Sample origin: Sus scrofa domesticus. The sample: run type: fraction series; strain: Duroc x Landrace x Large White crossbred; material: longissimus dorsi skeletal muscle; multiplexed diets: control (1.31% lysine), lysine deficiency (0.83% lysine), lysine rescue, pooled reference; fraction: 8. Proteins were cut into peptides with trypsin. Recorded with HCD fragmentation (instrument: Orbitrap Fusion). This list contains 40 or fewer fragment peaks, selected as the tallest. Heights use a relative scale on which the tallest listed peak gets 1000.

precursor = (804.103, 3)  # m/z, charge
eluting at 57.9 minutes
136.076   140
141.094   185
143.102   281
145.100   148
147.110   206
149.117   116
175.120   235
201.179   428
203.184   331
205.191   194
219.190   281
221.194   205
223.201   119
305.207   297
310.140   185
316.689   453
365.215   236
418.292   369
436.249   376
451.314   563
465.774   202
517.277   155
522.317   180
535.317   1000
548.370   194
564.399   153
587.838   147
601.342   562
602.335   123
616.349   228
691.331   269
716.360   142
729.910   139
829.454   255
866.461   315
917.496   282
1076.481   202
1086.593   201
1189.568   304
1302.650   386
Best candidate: [+304.2054]-MVPPPPQTTAGTVLDGVNVGR, 0.90
Modifications: an iTRAQ 8-plex tag on the N-terminus; Molecular formula: C98[13C]7H176N29[15N]O32S; Bonds covered: 7 of 20; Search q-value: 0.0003; Order not fixed by the main ion series: P3-A10, G11-V13, G16-G20
Identified fragments: 175.120 is y_1+, 436.249 is b_1+, 517.277 is int(PPPPQ), 535.317 is b_2+, 601.342 is y_6+, 716.360 is y_7+, 829.454 is y_8+, 1086.593 is y_11+